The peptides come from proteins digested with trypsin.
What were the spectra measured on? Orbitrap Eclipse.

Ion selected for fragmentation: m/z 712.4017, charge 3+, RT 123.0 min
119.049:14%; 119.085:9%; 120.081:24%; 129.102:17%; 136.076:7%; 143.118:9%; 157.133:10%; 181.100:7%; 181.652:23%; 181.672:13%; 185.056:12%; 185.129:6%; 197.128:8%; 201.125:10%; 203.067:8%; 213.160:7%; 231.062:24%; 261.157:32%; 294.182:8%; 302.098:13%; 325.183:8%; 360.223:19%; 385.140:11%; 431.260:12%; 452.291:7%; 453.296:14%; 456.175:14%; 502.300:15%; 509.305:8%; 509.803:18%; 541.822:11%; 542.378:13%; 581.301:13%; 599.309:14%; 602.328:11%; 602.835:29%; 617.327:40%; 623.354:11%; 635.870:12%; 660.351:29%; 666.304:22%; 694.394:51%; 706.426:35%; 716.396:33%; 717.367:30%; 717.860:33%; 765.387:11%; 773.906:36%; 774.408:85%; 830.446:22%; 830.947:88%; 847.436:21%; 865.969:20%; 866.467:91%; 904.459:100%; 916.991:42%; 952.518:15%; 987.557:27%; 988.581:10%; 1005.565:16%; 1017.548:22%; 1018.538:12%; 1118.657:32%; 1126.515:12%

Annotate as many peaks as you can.
261.157 [y3 +GGK], 360.223 [y4 +V], 431.260 [y5 +A], 502.300 [y6 +A], 617.327 [y7 +D], 716.396 [y8 +V], 847.436 [y9 +M], 904.459 [y10 +G], 1017.548 [y11 +L], 706.426 [b7], 1118.657 [b11], 987.557 [b10-H2O], 129.102 [a2]

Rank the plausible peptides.
1. GVSIVHLPTTLLGMVDAAVGGK: 0.99